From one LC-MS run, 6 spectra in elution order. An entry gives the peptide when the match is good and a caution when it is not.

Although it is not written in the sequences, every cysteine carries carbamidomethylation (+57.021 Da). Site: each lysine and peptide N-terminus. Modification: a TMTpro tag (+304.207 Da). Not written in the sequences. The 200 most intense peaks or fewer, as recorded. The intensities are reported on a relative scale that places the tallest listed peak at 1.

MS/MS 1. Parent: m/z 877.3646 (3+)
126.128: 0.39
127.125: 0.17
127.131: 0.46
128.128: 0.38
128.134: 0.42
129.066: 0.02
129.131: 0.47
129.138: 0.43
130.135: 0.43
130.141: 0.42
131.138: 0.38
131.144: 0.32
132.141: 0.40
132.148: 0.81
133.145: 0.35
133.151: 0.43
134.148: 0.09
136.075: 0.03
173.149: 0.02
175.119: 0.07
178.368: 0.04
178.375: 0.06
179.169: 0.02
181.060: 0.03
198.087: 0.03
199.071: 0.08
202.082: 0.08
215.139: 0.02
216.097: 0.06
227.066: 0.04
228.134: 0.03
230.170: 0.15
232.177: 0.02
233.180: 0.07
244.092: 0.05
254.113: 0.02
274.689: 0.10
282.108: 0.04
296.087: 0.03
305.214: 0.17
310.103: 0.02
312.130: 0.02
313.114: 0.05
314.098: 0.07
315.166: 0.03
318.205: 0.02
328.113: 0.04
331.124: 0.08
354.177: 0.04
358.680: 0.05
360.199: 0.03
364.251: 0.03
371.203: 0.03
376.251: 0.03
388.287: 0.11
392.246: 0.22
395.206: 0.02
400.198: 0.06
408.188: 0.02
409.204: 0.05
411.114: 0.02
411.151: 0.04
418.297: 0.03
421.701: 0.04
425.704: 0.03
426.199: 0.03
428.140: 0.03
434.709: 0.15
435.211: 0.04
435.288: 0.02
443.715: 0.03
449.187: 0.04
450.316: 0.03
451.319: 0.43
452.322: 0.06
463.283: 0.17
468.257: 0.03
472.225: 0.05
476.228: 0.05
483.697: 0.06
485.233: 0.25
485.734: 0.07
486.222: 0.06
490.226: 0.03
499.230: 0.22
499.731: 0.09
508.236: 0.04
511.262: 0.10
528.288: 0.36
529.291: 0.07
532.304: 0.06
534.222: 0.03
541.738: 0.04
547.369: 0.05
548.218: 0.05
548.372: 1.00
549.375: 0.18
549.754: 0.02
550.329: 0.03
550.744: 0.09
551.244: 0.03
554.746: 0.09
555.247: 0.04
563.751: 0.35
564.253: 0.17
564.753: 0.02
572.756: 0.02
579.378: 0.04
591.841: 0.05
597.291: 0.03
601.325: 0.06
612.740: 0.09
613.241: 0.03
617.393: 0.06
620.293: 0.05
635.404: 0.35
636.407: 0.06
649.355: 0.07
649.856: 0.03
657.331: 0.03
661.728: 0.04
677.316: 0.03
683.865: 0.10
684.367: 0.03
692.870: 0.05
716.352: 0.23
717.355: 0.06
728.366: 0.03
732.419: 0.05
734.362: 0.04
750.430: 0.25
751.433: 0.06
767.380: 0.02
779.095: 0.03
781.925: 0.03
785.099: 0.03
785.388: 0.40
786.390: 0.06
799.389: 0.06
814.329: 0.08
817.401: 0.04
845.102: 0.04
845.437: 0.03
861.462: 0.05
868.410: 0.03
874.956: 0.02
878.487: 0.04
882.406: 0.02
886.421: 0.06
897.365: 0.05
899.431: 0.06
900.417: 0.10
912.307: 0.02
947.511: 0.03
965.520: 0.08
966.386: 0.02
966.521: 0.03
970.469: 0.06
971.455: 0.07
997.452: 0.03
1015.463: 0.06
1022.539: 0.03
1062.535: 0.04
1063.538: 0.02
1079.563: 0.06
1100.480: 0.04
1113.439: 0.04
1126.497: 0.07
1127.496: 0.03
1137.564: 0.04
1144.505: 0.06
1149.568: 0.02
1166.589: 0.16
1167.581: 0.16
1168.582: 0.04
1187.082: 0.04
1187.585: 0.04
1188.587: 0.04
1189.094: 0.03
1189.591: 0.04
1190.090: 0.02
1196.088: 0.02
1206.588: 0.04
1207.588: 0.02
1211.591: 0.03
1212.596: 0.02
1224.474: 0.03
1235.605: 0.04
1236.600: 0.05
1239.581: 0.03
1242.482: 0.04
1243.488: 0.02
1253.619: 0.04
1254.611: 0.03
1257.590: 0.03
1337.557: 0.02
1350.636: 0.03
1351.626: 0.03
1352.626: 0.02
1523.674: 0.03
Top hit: SAS(ph)SDT(ph)S(ph)EELNSQDSPK (0.50) / SASS(ph)DT(ph)S(ph)EELNSQDSPK (0.15) / SAS(ph)S(ph)DTS(ph)EELNSQDSPK (0.15) / SAS(ph)S(ph)DT(ph)SEELNSQDSPK (0.10)
These differ only in where the modification sits.
Explained peaks, taking the likeliest candidate: y2+ (548.372); reporter (132.148); reporter (129.131); reporter (127.131); y1+ (451.319); reporter (130.135); reporter (133.151); reporter (129.138); reporter (128.134); reporter (130.141); reporter (132.141); reporter (126.128); reporter (131.138); reporter (128.128); y3+ (635.404); reporter (133.145); reporter (131.144); y4+ (750.430); b1+ (392.246); y2+ isotope (549.375); reporter (127.125); b2+ (463.283); intact tag (305.214); y2++ (274.689); reporter (134.148); int(SQD) (331.124); b5-H2O+ (814.329); y6+ (965.520); b3-H3PO4+ (532.304); y3+ isotope (636.407); int(EELN) (486.222); y3-H2O+ (617.393); y4+ isotope (751.433); y1+ isotope (452.322); y7+ (1079.563); y4-H2O+ (732.419); y5-NH3+ (861.462); int(SQD-H2O) (313.114); b5-H3PO4+ (734.362); y7-NH3+ (1062.535); a1+ (364.251); int(LNS) (315.166); y6+ isotope (966.521); y6-H2O+ (947.511); y7-NH3+ isotope (1063.538); a2+ (435.288); y3++ (318.205)

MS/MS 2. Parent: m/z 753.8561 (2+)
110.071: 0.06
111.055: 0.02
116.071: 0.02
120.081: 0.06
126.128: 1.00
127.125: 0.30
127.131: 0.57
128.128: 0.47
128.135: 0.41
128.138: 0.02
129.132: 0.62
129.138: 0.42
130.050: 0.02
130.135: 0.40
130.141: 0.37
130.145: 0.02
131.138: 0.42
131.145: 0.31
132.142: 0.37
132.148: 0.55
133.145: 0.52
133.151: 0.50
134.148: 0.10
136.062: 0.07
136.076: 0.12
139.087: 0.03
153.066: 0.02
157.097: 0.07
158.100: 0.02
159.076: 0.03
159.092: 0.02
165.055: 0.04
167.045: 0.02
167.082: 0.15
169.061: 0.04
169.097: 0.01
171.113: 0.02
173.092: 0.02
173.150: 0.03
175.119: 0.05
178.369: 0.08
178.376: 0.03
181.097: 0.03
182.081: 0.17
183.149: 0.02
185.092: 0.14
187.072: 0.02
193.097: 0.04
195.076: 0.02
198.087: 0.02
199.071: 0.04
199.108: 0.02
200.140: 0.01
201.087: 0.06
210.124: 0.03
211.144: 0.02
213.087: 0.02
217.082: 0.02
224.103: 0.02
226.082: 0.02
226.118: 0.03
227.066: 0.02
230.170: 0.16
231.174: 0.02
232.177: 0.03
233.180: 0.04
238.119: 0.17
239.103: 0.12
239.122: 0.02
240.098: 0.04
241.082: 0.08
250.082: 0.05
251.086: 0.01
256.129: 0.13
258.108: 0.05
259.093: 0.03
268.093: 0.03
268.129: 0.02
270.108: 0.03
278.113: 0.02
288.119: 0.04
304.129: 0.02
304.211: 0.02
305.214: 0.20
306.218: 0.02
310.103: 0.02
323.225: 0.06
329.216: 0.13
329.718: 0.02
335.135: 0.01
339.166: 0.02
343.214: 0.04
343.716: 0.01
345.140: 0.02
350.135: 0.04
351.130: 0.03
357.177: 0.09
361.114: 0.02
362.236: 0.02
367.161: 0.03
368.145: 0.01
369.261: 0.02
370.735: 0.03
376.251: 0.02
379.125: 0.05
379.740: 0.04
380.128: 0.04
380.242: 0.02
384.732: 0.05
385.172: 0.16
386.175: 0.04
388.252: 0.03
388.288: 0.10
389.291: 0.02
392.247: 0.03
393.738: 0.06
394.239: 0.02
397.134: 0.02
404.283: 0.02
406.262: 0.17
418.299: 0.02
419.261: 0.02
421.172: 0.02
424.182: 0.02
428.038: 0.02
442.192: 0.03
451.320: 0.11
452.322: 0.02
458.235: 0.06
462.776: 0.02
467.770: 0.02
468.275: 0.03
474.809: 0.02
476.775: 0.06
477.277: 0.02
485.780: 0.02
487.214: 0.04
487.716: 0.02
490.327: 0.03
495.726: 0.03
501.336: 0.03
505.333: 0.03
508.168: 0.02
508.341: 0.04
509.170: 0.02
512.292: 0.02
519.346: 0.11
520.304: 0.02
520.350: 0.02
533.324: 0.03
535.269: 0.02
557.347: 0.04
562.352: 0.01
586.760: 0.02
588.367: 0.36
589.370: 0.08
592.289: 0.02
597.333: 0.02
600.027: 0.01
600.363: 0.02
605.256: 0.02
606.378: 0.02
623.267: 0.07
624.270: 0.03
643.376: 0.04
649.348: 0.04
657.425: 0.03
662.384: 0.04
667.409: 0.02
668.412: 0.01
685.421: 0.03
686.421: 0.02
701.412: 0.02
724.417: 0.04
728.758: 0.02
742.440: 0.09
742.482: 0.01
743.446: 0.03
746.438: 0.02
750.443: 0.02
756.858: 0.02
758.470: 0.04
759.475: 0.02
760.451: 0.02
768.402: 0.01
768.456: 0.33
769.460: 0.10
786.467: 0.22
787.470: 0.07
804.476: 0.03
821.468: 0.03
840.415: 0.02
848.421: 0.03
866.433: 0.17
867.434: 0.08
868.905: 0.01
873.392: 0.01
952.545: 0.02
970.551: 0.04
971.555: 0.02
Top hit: TLS(ph)PTPSAEGY (0.98)
Theoretical neutral mass: 1505.6975 Da
Mass error: +0.1 ppm
Intensity explained: 67%
Specificity: one end was not made by the enzyme
Residues whose order the peaks leave open: S3-T5, P6-A8
Explained peaks: reporter (126.128); reporter (129.132); reporter (127.131); reporter (132.148); reporter (133.145); reporter (133.151); reporter (128.128); reporter (131.138); reporter (129.138); reporter (128.135); reporter (130.135); reporter (132.142); reporter (130.141); b3-H3PO4+ (588.367); reporter (131.145); reporter (127.125); b5-H3PO4+ (786.467); intact tag (305.214); b5-H2O+ (866.433); int(PSA-H2O) (238.119); y1+ (182.081); b1+ (406.262); int(PSAE) (385.172); int(PSA) (256.129); y2+ (239.103); imm. Y (136.076); b2+ (519.346); reporter (134.148); int(TPSA) (357.177); b3-H3PO4+ isotope (589.370); b5-H2O+ isotope (867.434); b5-H3PO4+ isotope (787.470); y6+ (623.267); int(AEG) (258.108); y3-H2O+ (350.135); int(SAE) (288.119); int(AEG-H2O) (240.098); int(PSAE) isotope (386.175); b7-H3PO4+ (970.551); y6+ isotope (624.270); int(PSAEG) (442.192); b2-H2O+ (501.336); b4-H3PO4+ (685.421); int(SAE-H2O) (270.108); y4-H2O+ (421.172); b7-H3PO4+ isotope (971.555); intact tag isotope (306.218); int(PSA-H2O) isotope (239.122); int(SAEG) (345.140); y6-H2O+ (605.256); b4-H3PO4+ isotope (686.421); reporter (130.145); reporter (128.138); b2+ isotope (520.350); y3+ (368.145)

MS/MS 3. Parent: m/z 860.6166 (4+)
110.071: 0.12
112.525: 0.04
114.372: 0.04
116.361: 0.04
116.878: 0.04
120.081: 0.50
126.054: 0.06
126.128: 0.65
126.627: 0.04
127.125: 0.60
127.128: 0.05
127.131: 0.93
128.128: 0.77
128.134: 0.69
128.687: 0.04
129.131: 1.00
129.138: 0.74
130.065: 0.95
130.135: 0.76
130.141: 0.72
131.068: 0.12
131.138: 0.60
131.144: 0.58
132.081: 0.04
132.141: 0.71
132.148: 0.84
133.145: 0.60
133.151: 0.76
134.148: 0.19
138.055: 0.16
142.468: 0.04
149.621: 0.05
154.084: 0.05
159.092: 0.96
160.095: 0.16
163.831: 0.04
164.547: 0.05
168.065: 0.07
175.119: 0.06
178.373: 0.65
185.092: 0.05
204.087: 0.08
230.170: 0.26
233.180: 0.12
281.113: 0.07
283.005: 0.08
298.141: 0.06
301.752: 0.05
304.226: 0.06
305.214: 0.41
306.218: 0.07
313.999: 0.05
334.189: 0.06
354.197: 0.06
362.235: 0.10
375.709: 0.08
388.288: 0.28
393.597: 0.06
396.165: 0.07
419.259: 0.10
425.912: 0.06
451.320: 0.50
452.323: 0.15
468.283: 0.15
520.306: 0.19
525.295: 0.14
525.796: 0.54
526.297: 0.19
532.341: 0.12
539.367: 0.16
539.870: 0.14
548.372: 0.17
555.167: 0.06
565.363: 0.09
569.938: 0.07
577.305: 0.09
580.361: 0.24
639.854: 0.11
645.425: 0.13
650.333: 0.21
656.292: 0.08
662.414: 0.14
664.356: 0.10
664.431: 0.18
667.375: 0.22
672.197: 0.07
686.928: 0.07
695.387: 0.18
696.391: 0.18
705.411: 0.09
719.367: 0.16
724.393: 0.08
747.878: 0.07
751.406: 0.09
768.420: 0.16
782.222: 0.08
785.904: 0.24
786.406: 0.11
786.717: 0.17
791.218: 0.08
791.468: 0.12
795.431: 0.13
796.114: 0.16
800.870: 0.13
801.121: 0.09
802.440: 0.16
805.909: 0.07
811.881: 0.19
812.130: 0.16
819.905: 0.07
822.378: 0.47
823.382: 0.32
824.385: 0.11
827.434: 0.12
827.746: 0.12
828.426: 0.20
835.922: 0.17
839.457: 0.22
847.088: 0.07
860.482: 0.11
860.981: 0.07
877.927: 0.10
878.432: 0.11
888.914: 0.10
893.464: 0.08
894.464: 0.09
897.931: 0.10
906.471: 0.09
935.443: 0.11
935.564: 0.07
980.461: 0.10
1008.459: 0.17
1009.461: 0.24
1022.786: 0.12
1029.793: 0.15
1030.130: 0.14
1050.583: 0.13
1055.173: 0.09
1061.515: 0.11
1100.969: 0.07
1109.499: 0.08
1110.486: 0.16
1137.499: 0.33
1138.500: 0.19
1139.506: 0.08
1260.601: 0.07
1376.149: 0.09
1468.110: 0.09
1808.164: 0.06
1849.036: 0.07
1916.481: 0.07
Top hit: NTFTAWS(ph)EEGS(ph)DY(ph)EIDDRDVNK (0.45) / NTFT(ph)AWS(ph)EEGS(ph)DYEIDDRDVNK (0.45)
These differ only in where the modification sits.
Explained peaks, taking the likeliest candidate: reporter (129.131); imm. W (159.092); reporter (127.131); reporter (132.148); reporter (128.128); reporter (130.135); reporter (133.151); reporter (129.138); reporter (130.141); reporter (132.141); reporter (128.134); reporter (126.128); reporter (133.145); reporter (131.138); reporter (127.125); reporter (131.144); y6++ (525.796); imm. F (120.081); y1+ (451.320); intact tag (305.214); b5+ (839.457); b3+ (667.375); y6++ isotope (526.297); b2+ (520.306); reporter (134.148); y3+ (664.431); b4+ (768.420); imm. W isotope (160.095); y1+ isotope (452.323); y5++ (468.283); y6+ (1050.583); y8++ (639.854); b1+ (419.259); y2+ (565.363); y5+ (935.564); intact tag isotope (306.218); reporter (127.128)

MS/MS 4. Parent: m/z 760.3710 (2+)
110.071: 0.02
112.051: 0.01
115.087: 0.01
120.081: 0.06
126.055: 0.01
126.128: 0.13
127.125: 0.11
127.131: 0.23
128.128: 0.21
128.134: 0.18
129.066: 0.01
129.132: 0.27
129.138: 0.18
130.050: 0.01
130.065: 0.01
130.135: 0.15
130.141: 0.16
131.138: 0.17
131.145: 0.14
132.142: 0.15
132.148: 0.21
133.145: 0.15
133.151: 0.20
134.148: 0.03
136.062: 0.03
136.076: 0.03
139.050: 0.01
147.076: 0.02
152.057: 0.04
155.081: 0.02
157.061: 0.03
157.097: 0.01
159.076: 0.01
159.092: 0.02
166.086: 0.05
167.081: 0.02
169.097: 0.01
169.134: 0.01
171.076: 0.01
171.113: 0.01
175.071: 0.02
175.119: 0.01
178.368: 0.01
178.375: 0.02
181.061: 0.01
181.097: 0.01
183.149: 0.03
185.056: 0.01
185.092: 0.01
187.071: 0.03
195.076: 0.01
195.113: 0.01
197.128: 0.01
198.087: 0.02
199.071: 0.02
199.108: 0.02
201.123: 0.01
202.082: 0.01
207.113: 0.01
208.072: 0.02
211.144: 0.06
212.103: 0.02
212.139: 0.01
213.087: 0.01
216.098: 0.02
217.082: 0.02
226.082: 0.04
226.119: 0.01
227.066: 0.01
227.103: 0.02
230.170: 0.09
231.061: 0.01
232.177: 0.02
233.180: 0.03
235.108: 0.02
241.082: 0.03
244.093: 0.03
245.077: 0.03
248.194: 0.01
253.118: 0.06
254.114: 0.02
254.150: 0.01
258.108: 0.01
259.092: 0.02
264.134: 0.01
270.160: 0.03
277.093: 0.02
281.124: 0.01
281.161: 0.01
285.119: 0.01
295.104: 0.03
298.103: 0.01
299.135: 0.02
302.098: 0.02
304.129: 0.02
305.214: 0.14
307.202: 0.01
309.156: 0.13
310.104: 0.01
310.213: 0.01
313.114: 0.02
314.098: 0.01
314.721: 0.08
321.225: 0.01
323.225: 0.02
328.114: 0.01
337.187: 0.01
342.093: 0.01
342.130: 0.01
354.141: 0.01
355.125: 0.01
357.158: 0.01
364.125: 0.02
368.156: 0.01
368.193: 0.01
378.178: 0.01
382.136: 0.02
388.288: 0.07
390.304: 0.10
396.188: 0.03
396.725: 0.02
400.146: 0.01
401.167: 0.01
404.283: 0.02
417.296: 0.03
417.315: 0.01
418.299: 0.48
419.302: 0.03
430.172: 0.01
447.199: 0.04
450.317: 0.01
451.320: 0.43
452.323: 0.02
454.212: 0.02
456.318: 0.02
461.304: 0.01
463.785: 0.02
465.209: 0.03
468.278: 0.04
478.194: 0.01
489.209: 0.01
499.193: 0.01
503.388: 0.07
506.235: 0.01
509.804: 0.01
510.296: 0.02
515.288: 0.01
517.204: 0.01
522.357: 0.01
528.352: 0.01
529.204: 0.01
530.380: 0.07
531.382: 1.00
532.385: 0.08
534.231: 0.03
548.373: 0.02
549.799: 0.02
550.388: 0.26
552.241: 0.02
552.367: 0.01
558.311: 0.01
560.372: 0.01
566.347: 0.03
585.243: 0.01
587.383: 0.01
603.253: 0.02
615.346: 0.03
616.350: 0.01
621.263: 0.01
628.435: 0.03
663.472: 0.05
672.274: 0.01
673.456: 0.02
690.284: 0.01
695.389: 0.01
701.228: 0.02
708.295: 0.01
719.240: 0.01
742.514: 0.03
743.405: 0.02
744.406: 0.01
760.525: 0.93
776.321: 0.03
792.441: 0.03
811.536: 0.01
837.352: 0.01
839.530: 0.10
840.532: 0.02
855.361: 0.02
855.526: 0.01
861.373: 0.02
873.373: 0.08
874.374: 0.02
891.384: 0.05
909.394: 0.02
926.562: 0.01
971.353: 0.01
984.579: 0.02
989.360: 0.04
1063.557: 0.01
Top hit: LLPPNSS(ph)SSSF (0.40) / LLPPNSSS(ph)SSF (0.25) / LLPPNSSSS(ph)SF (0.25)
These differ only in where the modification sits.
Explained peaks, taking the likeliest candidate: b2+ (531.382); b1+ (418.299); reporter (129.132); reporter (127.131); reporter (128.128); reporter (132.148); reporter (133.151); reporter (129.138); reporter (128.134); reporter (131.138); reporter (130.141); reporter (133.145); reporter (130.135); reporter (132.142); reporter (131.145); intact tag (305.214); reporter (126.128); int(PPN) (309.156); reporter (127.125); b5+ (839.530); a1+ (390.304); b2+ isotope (532.385); a2+ (503.388); imm. F (120.081); y2+ (253.118); y9-H3PO4+ (891.384); y1+ (166.086); y9+ (989.360); int(PPNS) (396.188); reporter (134.148); b3+ (628.435); b1+ isotope (419.302); b5+ isotope (840.532); int(PNS) (299.135); y2-H2O+ (235.108); a5+ (811.536); int(PNS-H2O) (281.124); y9-H2O+ (971.353); b6+ (926.562)

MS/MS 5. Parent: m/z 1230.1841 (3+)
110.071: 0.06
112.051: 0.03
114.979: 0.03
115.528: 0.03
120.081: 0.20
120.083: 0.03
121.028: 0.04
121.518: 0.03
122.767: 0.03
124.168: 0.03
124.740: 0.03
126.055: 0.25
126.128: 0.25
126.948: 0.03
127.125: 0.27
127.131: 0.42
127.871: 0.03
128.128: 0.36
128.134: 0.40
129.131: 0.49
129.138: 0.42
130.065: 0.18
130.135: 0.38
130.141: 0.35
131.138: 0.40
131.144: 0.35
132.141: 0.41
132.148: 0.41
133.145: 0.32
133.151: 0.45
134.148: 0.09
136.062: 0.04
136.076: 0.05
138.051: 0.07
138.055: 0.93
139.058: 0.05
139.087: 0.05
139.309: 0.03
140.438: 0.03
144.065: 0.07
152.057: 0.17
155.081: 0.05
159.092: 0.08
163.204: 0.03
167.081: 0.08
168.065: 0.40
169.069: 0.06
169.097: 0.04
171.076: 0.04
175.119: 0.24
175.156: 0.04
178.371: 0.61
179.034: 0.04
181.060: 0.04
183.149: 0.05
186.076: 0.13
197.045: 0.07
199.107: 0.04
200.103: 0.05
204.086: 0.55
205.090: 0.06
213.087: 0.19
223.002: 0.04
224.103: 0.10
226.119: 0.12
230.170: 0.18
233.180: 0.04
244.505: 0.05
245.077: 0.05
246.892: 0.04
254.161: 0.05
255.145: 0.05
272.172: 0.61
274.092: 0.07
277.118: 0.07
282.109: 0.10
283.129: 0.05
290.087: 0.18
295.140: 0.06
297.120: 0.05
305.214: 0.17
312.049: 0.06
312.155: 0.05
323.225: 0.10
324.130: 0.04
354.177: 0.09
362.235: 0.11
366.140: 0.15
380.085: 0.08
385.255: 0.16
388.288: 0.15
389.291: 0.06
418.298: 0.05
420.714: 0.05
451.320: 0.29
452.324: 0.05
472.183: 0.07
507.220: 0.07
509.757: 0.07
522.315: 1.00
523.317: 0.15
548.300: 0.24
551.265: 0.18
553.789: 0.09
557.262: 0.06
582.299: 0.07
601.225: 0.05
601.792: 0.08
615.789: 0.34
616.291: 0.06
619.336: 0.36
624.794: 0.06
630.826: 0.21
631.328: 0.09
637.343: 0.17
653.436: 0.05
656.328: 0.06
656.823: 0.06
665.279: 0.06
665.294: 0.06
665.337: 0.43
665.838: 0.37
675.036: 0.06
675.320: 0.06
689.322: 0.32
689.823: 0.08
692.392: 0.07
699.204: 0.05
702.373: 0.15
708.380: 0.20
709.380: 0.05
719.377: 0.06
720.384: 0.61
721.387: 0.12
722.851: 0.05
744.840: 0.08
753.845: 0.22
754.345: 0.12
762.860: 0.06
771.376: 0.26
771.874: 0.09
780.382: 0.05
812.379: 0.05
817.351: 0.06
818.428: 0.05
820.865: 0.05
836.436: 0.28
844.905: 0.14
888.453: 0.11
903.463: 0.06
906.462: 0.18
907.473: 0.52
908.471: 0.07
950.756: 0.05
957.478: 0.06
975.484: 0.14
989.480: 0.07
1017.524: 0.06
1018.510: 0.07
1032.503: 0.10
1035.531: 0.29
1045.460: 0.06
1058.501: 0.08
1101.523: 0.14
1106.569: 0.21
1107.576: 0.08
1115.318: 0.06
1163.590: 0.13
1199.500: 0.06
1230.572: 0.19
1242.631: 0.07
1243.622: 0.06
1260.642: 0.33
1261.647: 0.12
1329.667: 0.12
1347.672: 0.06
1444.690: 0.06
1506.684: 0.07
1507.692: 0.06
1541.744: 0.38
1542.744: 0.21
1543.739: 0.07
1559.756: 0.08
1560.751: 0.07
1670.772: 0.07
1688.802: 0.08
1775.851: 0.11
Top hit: GGEATWS(ph)GS(ph)EFEISFPDS(ph)PGAQAQADHLPR (0.55) / GGEATWS(ph)GSEFEIS(ph)FPDS(ph)PGAQAQADHLPR (0.35) / GGEATWSGS(ph)EFEIS(ph)FPDS(ph)PGAQAQADHLPR (0.10)
These differ only in where the modification sits.
Explained peaks, taking the likeliest candidate: y4+ (522.315); y2+ (272.172); b5+ (720.384); y8+ (907.473); reporter (129.131); reporter (133.151); y13-H3PO4++ (665.337); reporter (129.138); reporter (127.131); reporter (132.141); reporter (132.148); reporter (128.134); reporter (131.138); reporter (130.135); y15-H3PO4+ (1541.744); y13-H3PO4++ isotope (665.838); reporter (128.128); b4+ (619.336); reporter (130.141); reporter (131.144); y12+ (1260.642); reporter (133.145); y9+ (1035.531); y7+ (836.436); reporter (127.125); y15-H3PO4++ (771.376); reporter (126.128); y1+ (175.119); b3+ (548.300); y10+ (1106.569); y12++ (630.826); y15-H3PO4+ isotope (1542.744); imm. F (120.081); y6+ (708.380); int(PD) (213.087); b6+ (906.462); intact tag (305.214); y5+ (637.343); y3+ (385.255); b5-H2O+ (702.373); y4+ isotope (523.317); y16-H3PO4++ (844.905); b7-H3PO4+ (975.484); y11+ (1163.590); y12+ isotope (1261.647); y13-H3PO4+ (1329.667); int(PGA) (226.119); b5+ isotope (721.387); b6-H2O+ (888.453); b1+ (362.235); y17-H3PO4+ (1775.851); b8-H3PO4+ (1032.503); y15-H3PO4++ isotope (771.874); y12++ isotope (631.328); y10++ (553.789); int(PGAQ) (354.177); reporter (134.148); y10+ isotope (1107.576); y16-H3PO4+ (1688.802); imm. W (159.092); int(PDS(ph)) (380.085); y8+ isotope (908.471); y12-H2O+ (1242.631); y11++ (582.299); int(EF) (277.118); y9-NH3++ (509.757); y9-NH3+ (1018.510); a5+ (692.392); y15-H3PO4+ 2nd isotope (1543.739); y9-H2O+ (1017.524); y14-H3PO4+ (1444.690); b9-H3PO4+ (1199.500); imm. H (110.071); y2-NH3+ (255.145); y14-H3PO4++ (722.851); int(AQ) (200.103); int(PG) (155.081); y7-H2O+ (818.428); y2-H2O+ (254.161); y6+ isotope (709.380); int(ADH) (324.130)

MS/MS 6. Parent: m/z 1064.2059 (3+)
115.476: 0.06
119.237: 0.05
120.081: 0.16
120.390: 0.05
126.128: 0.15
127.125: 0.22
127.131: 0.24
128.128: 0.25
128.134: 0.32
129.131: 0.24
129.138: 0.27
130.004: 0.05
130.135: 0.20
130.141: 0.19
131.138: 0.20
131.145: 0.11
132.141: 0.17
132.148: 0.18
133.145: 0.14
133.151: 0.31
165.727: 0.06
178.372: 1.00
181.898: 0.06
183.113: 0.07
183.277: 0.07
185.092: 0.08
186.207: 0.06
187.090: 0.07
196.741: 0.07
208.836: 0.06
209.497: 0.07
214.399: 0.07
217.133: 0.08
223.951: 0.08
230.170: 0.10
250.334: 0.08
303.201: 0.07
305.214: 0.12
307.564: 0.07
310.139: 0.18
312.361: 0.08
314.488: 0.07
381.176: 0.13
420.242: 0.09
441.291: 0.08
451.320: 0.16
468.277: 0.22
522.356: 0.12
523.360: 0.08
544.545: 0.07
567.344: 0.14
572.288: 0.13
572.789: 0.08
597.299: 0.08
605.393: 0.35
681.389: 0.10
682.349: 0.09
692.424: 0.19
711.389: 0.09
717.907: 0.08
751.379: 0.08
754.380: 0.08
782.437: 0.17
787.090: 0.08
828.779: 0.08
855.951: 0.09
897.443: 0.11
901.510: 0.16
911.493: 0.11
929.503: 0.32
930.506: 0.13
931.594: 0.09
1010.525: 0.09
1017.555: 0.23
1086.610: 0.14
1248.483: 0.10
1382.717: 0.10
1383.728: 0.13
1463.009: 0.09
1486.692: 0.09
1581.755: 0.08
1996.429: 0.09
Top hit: YVNTFPLQDPPDAPFPS(ph)LDSPGK (0.80) / YVNTFPLQDPPDAPFPSLDS(ph)PGK (0.10)
These differ only in where the modification sits.
Explained peaks, taking the likeliest candidate: y3+ (605.393); b5+ (929.503); reporter (128.134); reporter (133.151); reporter (129.138); reporter (128.128); reporter (127.131); reporter (129.131); reporter (127.125); b1+ (468.277); reporter (131.138); reporter (130.135); y4+ (692.424); reporter (130.141); int(DPP) (310.139); reporter (132.148); reporter (132.141); b4+ (782.437); a5+ (901.510); imm. F (120.081); y1+ (451.320); reporter (126.128); y8-H3PO4+ (1086.610); b2+ (567.344); reporter (133.145); b9+ isotope (1383.728); b5+ isotope (930.506); int(PPDA) (381.176); intact tag (305.214); reporter (131.145); b5-H2O+ (911.493); b9+ (1382.717); b3+ (681.389); y14-H3PO4++ (855.951); y3++ (303.201)

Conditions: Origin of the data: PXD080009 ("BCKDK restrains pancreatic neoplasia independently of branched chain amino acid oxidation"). This one is from Mus musculus. Mouse pancreas tissue from a KRAS G12D PanIN model was analysed to study the role of BCKDK and BCKDH complex loss in pancreatic neoplasia. Phosphopeptides were enriched and quantified with TMT 16-plex labelling. Conditions of this sample: material: pancreas tissue; extract: phosphopeptide enrichment (Fe-NTA). Enzyme used for proteolysis: trypsin. Data were collected with HCD fragmentation on Orbitrap Fusion Lumos.